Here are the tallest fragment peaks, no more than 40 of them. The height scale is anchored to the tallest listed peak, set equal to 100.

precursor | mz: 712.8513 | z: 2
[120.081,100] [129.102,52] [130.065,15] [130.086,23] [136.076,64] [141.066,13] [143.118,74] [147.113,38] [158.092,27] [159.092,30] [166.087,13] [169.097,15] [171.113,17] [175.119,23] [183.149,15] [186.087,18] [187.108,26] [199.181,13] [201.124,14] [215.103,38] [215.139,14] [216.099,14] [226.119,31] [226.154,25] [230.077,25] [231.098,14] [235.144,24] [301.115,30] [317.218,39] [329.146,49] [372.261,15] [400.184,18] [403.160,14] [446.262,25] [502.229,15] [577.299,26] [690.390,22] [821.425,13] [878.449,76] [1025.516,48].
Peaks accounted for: immonium F (120.081), y1-18 (129.102), y1-17 (130.086), int. GL-28 (143.118), y1 (147.113), int. NA-28 (158.092), int. GL (171.113), int. NA (186.087), a2 (187.108), b2 (215.103), int. DN (230.077), int. DNA (301.115), y3 (317.218), b3 (329.146), b4 (400.184), y4 (446.262), y5 (577.299), y6 (690.390), y7 (821.425), y8 (878.449), y9 (1025.516)
Potential peptides:
1. VDNAFGMLMEGLK, probability 0.99
Source protein: Ectonucleotide pyrophosphatase/phosphodiesterase family member 3 (Enpp3, Q6DYE8) | Location: 345-357 | Residues the ladder does not order: V1-D2, G11-L12

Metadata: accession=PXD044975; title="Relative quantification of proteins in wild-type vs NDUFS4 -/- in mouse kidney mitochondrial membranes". The sample is from Mus musculus. Kidney mitochondrial membranes (20 µg) digested with trypsin in 0.5% deoxycholate for 48 h; deoxycholate removed by ethyl acetate extraction; nano C18 reverse-phase LC, 84 min gradient; Q Exactive Plus, HCD top-10 DDA, label-free. Sample details: material: kidney mitochondrial membranes; genotype: Ndufs4 knockout (-/-); health: Leigh syndrome model; time: age 4-5 weeks. Enzyme: trypsin. Fragmentation was done with HCD.